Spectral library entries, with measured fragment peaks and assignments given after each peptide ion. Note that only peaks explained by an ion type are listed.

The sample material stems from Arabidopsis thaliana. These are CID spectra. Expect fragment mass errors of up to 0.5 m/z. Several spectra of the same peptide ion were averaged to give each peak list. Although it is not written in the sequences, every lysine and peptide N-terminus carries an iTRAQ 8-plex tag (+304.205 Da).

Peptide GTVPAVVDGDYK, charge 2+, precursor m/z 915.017
362.30 106 b1
445.28 248 b2-H2O
451.40 186 y1
463.35 170 b2
534.45 91 a3
544.36 308 b3-H2O
562.43 580 b3
563.37 106 b3 iso1
614.44 876 y2
615.44 189 y2 iso1
730.57 119 b5
786.52 714 y4
787.61 214 y4 iso1
829.56 189 b6
901.48 147 y5
902.51 82 y5 iso1
906.29 399 prec-H2O^2
928.67 75 b7
1000.64 116 y6
1043.73 689 b8
1044.67 226 b8 iso1
1197.80 92 b10-H2O
1267.64 999 y9
1268.73 555 y9 iso1
1366.85 104 y10
1367.81 63 y10 iso1
1378.79 92 b11
Confidence: 0.99

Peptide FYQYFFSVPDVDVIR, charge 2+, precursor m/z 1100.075
615.48 164 b2
813.41 999 y7
878.56 143 a4
906.61 184 b4
999.59 373 y9
1000.60 143 y9 iso1
1053.47 217 b5
1054.46 137 b5 iso1
1146.59 250 y10
1147.59 179 y10 iso1
1200.73 348 b6
1201.73 273 b6 iso1
1287.64 164 b7
1293.74 325 y11
1294.71 153 y11 iso1
1368.74 793 b8-H2O
1369.74 473 b8-H2O iso1
1386.81 280 b8
1456.85 258 y12
1457.82 162 y12 iso1
1567.96 136 y13-NH3
1748.04 356 y14
1748.96 151 y14 iso1
1812.94 76 b12
1894.98 394 b13-NH3
1895.94 339 b13-NH3 iso1
Confidence: 0.99